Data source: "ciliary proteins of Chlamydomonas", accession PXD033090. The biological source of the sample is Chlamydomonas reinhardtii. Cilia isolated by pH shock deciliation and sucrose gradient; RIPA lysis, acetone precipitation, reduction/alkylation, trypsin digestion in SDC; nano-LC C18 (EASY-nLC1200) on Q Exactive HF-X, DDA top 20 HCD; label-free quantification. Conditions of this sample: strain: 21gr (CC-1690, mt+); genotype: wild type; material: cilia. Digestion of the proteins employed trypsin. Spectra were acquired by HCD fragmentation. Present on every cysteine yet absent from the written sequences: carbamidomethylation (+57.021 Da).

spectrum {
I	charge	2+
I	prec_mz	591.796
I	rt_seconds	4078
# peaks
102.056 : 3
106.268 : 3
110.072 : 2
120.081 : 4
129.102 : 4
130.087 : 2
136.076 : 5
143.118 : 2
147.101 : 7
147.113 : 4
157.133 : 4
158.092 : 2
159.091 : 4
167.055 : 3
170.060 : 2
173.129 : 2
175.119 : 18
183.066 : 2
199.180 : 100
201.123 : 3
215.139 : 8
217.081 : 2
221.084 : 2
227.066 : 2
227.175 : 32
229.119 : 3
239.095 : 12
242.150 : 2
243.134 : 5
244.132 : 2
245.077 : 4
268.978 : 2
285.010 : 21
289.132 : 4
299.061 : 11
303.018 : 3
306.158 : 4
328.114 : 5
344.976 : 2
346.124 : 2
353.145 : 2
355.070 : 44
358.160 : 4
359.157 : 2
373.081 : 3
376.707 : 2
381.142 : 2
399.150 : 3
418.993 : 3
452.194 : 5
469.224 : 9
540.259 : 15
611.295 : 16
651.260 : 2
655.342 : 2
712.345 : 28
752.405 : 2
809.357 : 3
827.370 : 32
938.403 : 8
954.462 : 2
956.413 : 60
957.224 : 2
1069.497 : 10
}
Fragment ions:
175.119: y1
306.158: y2
469.224: y3
540.259: y4
611.295: y5
712.345: y6
827.370: y7
956.413: y8
1069.497: y9
227.175: b2
158.092: y1-NH3
289.132: y2-NH3
452.194: y3-NH3
809.357: y7-H2O
938.403: y8-H2O
199.180: a2
215.139: internal-LE-CO
217.081: internal-DT
227.066: internal-ED-H2O
243.134: internal-LE
245.077: internal-ED
328.114: internal-EDT-H2O
346.124: internal-EDT
358.160: internal-LED
359.157: internal-DTAA
102.056: imm E
136.076: imm Y
Proposed peptide: LLEDTAAYMR (very high)
Modified residues: none; Elemental formula: C51H83N13O17S; Bond coverage: 9 of 9; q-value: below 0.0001; Precursor neutral mass: 1181.577 Da; Residues the ladder does not order: none